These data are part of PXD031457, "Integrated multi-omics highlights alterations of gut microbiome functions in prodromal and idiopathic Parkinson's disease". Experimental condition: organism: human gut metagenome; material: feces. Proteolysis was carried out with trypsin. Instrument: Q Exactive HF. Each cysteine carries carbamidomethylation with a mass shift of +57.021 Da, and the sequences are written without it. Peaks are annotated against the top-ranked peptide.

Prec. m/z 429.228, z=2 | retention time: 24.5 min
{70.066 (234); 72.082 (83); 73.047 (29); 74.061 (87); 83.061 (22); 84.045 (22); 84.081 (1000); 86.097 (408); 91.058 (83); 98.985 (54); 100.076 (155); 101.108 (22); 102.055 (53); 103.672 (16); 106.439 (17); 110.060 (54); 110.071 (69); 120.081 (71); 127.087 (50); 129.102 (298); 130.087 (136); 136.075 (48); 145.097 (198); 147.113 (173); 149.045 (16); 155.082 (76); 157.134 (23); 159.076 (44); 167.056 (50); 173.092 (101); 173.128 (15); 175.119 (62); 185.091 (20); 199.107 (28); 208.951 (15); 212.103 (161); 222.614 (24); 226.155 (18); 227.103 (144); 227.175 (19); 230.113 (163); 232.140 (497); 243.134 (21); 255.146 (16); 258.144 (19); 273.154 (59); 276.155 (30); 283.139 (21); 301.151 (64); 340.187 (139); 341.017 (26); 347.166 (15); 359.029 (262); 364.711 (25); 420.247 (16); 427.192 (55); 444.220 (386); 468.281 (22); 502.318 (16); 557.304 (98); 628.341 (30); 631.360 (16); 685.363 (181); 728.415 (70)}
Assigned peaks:
  175.119 y1 +R
  232.140 y2 +G
  347.166 y3 +D
  444.220 y4 +P
  222.614 y4++
  557.304 y5 +L
  628.341 y6 +A
  685.363 y7 +G
  173.092 b2 +AT
  230.113 b3 +G
  301.151 b4 +A
  427.192 y4-NH3
  155.082 b2-H2O
  212.103 b3-H2O
  283.139 b4-H2O
  145.097 a2
  273.154 a4
  159.076 TG internal
  70.066 Imm-P
  74.061 Imm-T
  86.097 Imm-L/I
Proposed peptide: ATGALPDGR
Confidence: 0.99
Intensity explained: 46%
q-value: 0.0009
Neutral mass: 856.441 Da